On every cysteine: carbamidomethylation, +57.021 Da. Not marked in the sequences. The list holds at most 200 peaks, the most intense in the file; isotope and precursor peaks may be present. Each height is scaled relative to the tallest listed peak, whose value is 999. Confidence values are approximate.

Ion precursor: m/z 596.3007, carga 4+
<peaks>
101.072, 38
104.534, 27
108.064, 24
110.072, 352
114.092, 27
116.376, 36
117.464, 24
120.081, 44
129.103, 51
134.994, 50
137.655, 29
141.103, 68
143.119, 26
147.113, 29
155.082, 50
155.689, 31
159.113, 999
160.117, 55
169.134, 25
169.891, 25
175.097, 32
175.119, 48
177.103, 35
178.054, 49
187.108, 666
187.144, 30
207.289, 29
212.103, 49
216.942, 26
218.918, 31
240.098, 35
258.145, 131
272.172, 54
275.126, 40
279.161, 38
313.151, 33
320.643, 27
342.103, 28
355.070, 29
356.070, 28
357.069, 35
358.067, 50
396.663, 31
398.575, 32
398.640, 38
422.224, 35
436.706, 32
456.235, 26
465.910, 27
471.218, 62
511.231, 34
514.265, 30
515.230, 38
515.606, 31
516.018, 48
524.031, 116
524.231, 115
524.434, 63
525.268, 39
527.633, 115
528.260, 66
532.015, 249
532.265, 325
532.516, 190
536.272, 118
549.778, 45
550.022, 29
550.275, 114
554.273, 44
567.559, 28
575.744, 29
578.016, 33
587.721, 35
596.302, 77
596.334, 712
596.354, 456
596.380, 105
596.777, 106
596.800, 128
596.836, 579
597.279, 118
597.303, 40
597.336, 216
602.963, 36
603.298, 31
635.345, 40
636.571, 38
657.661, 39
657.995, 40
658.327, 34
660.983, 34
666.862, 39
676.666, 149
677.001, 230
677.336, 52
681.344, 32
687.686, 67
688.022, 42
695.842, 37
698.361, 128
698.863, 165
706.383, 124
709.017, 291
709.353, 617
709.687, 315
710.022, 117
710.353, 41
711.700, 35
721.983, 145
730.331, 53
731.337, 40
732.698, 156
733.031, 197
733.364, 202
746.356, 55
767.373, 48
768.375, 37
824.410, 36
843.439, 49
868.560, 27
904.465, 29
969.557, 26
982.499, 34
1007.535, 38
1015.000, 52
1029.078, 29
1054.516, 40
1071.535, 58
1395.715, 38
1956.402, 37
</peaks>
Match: SVAPGFQYHPNLPMHAVIM(ox)EK
Match confidence: 0.99
Chemical formula: C108H164N28O29S2 | Monoisotopic mass: 2381.1660 Da | Error: +3.2 ppm | Share of listed intensity explained: 54% | Order taken from the database: S1-V2, F6-H9, P10-L12, P13-M14, I18-E20
Fragment annotation:
y1: 147.113
y4: 536.272
y5: 635.345
y6: 706.383
y7: 843.439
y7²⁺: 422.224
y9: 1071.535
y12: 1395.715
y12²⁺: 698.361
y12³⁺: 465.910
y16³⁺: 657.661
y17³⁺: 676.666
y18³⁺: 709.017
y18⁴⁺: 532.015
y19³⁺: 732.698
y19⁴⁺: 549.778
b2: 187.108
b3: 258.145
y1-H2O: 129.103
y9-CH4SO: 1007.535
y9-NH3: 1054.516
a2: 159.113
parent⁴⁺: 596.302
internal PG: 155.082
internal PN: 212.103
internal PGFQYH: 730.331
imm Q: 101.072
imm H: 110.072
imm F: 120.081
a2 isotope: 160.117
y18⁴⁺ isotope: 532.265
y18⁴⁺ 2nd isotope: 532.516
y16³⁺ isotope: 657.995
y16³⁺ 2nd isotope: 658.327
y17³⁺ isotope: 677.001
y17³⁺ 2nd isotope: 677.336
y12²⁺ isotope: 698.863
y18³⁺ isotope: 709.353
y18³⁺ 2nd isotope: 709.687
y18³⁺ 3rd isotope: 710.022
internal PGFQYH isotope: 731.337
y19³⁺ isotope: 733.031
y19³⁺ 2nd isotope: 733.364

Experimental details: The sample is from Homo sapiens. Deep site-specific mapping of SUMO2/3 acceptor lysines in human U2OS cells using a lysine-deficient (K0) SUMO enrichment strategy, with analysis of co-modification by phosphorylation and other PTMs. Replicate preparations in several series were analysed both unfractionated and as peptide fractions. Conditions of this sample: strain: U2OS; material: cells; method: Q Exactive HF; fraction: F5. Proteins were subjected to digestion with trypsin. Fragmentation mode: HCD.